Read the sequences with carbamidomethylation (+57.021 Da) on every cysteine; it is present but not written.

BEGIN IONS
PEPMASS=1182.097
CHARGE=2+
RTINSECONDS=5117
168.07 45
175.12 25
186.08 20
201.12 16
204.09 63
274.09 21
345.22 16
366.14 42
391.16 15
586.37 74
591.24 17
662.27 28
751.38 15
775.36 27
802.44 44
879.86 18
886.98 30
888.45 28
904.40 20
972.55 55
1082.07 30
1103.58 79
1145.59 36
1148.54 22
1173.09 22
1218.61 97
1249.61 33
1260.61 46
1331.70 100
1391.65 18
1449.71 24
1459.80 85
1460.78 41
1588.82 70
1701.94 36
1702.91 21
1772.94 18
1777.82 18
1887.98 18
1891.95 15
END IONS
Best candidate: AEFQDALEKLN(deam)MGITDLQGLR
ID confidence: 0.99
Matched intensity: 71%
Cleavages seen: 14 of 20
Neutral mass: 2362.179 Da
Fragment ions: y1 at 175.12, y3 at 345.22, y5 at 586.37, y7 at 802.44, y9 at 972.55, y10 at 1103.58, y11 at 1218.61, y12 at 1331.70, y13 at 1459.80, y14 at 1588.82, y15 at 1701.94, y16 at 1772.94, y16(2+) at 886.98, y17 at 1887.98, y19(2+) at 1082.07, b5 at 591.24, b6 at 662.27, b7 at 775.36, b8 at 904.40, b10 at 1145.59, b11 at 1260.61, b12 at 1391.65, b16 at 1777.82, precursor-H2O(2+) at 1173.09, int FQD at 391.16

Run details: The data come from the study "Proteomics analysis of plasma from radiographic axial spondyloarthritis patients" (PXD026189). The sample material stems from Homo sapiens. The sample: material: depleted plasma; treatment: adalimumab; clinical group: axial spondyloarthritis, non-responder. The proteins underwent trypsin digestion. Instrument used: Q Exactive HF.